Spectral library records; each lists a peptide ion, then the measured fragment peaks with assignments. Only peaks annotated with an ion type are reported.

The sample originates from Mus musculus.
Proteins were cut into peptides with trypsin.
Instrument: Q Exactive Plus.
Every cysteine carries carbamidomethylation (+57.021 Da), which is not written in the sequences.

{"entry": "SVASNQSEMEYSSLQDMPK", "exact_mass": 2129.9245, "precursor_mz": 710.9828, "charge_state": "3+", "MZ": [147.112,159.077,159.112,173.128,187.107,199.070,201.122,216.097,217.081,223.107,226.154,227.139,242.149,243.107,244.091,244.165,251.102,258.145,261.089,329.181,330.140,357.176,375.205,401.176,490.231,601.266,657.286,731.373,785.342,803.350,818.405,905.439,1063.440,1068.498,1197.549,1328.580], "int": [229,54,999,62,536,63,58,61,75,79,77,82,207,169,175,786,50,188,163,78,60,51,170,59,232,140,54,252,87,171,514,730,71,312,145,161], "label": ["y1","int AS","a2","int SL-CO","b2","int SE-H2O","int SL","int QS","int SE","int YS-CO","y2-H2O","y2-NH3","int LQ","int NQ","int QD","y2","int YS","b3","int EM","int SLQ","int SNQ","int LQD","y3","int ASNQ","y4","y5-NH3","b7-NH3","y6","b8-H2O","b8","y7","y8","b10","y9","y10","y11"]}
Certainty: almost certain